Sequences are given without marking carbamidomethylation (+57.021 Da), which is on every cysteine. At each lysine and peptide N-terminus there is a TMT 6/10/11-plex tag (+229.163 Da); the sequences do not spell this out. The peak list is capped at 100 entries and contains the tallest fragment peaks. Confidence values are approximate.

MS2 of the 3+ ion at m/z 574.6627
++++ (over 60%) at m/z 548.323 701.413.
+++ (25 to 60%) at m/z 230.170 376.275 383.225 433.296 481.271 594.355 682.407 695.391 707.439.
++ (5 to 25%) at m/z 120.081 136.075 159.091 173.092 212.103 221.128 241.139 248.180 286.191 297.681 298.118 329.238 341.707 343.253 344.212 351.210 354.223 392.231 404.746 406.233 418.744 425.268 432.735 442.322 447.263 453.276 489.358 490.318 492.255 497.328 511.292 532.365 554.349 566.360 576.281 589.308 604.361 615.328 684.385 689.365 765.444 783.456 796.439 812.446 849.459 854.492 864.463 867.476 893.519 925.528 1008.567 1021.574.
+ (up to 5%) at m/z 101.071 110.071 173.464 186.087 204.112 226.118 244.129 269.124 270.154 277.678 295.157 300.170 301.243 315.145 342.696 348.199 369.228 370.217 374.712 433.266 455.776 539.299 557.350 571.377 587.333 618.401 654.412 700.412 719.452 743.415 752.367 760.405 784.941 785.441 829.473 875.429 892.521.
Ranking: {"NHILWQPNNK": 0.99}
Theoretical neutral mass: 1720.9779 Da
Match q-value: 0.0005
Protein match: Ribosomal protein bL31m N-terminal domain-containing protein (CTHT_0068300, G0SH12)
Residues: 102-111
Stretches of unproven order: none
Fragment annotation:
| m/z | ion |
|---|---|
| 376.28 | y1 |
| 490.32 | y2 |
| 604.36 | y3 |
| 701.41 | y4 |
| 351.21 | y4++ |
| 829.47 | y5 |
| 344.21 | b1 |
| 481.27 | b2 |
| 241.14 | b2++ |
| 594.36 | b3 |
| 297.68 | b3++ |
| 707.44 | b4 |
| 354.22 | b4++ |
| 893.52 | b5 |
| 447.26 | b5++ |
| 1021.57 | b6 |
| 511.29 | b6++ |
| 587.33 | y3-NH3 |
| 684.39 | y4-NH3 |
| 342.70 | y4-NH3++ |
| 812.45 | y5-NH3 |
| 453.28 | a2 |
| 566.36 | a3 |
| 101.07 | imm(Q) |
| 110.07 | imm(H) |
| 159.09 | imm(W) |
| 230.17 | whole tag |

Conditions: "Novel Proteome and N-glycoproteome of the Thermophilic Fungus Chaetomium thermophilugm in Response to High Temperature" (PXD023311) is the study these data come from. organism=Thermochaetoides thermophila. Sample details: strain: CGMCC 3.17990; material: mycelium; medium: CCM medium; time: 3 days growth; temperature: 30, 50 and 55 °C mixed in one TMT set; fraction: 5. Peptides were produced with trypsin as the protease. MS2 spectra: HCD, acquired on Q Exactive Plus.